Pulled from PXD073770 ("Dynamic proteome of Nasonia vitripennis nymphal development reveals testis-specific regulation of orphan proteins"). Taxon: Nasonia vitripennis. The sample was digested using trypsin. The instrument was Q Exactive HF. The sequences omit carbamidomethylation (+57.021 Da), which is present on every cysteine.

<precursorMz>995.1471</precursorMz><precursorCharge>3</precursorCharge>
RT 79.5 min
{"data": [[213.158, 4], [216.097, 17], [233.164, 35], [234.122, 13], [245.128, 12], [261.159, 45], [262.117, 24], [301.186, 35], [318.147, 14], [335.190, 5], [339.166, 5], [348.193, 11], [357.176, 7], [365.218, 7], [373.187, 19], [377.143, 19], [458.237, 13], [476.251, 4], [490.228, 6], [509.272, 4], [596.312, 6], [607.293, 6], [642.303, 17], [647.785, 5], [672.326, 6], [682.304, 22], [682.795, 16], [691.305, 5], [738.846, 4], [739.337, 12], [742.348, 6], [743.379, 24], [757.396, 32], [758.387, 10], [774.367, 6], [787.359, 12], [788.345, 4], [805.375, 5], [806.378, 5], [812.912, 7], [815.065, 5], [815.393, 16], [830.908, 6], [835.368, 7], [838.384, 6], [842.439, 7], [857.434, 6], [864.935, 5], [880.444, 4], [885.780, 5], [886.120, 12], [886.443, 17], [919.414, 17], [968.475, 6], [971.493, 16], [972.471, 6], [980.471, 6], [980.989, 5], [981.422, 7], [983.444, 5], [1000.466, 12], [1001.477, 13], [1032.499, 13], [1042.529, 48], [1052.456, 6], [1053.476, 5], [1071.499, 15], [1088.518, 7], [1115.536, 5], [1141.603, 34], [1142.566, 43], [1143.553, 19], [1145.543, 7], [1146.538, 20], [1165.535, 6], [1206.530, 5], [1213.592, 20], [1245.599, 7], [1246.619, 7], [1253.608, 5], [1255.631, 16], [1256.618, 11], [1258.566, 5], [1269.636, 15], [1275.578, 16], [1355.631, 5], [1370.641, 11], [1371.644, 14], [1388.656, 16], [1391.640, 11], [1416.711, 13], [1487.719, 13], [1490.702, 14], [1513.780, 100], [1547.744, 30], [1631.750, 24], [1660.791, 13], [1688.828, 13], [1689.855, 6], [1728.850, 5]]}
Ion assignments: y5 = 607.293, y8 = 981.422, y9 = 1052.456, y10 = 1165.535, y13 = 1490.702, y14 = 1547.744, y14²⁺ = 774.367, y15 = 1660.791, y15²⁺ = 830.908, y16²⁺ = 880.444, y18²⁺ = 980.471, y20²⁺ = 1088.518, y21²⁺ = 1145.543, y23²⁺ = 1245.599, y25²⁺ = 1355.631, y18-H2O²⁺ = 971.493, b12-H2O = 1206.530
Match: TTAGYSLNTDAEVIGPLDLAQMDSCGKR
Match confidence: fairly confident
Molecular formula: C124H203N35O46S2 | Error: +4.4 ppm | Bond coverage: 13 of 27 | Protein match: H15 domain-containing protein (100116183, A0A7M7G1N2) | Organism: Nasonia vitripennis
Likely co-fragmented peptide: FLSQPFQVAEVFTGHPGK (2+), giving b2 = 261.159, y3 = 301.186, b3 = 348.193, b4 = 476.251, y6 = 596.312, y7 = 743.379, y10 = 1042.529, y11 = 1141.603, y14 = 1513.780, b15 = 1688.828